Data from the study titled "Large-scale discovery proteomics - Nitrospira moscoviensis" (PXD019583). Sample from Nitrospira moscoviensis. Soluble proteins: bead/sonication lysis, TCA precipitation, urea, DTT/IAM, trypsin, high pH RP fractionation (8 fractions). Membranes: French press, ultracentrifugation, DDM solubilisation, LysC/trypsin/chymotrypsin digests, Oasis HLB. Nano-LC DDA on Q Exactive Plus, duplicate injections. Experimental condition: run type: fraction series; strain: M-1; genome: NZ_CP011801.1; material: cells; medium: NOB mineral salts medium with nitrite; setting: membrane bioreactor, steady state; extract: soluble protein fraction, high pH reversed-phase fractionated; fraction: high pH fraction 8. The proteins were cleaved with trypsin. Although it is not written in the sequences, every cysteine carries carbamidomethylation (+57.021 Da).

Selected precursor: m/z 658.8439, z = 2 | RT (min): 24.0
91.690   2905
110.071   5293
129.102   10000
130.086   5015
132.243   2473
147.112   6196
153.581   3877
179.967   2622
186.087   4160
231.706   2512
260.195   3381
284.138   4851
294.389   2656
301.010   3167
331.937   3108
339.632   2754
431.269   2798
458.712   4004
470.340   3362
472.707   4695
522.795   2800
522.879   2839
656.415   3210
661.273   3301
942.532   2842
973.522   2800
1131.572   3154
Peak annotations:
* 147.112 = y1
* 260.195 = y2
* 656.415 = y5
* 522.795 = y8++
* 186.087 = b2
* 661.273 = b6
* 472.707 = b8++
* 129.102 = y1-H2O
* 130.086 = y1-NH3
* 110.071 = imm H
Peptide: NASHNHPWLLK (prob. 99%)
PTMs: none
Chemical formula: C60H89N19O15
Share of listed intensity explained: 48%
Bonds covered: 6 of 10
From protein: Putative Peptidyl-prolyl cis-trans isomerase D (NITMOv2_0866, A0A0K2G8J9)
Species: Nitrospira moscoviensis
Measured neutral mass: 1315.673 Da
Order taken from the database: N1-A2, H4-H6, P7-W8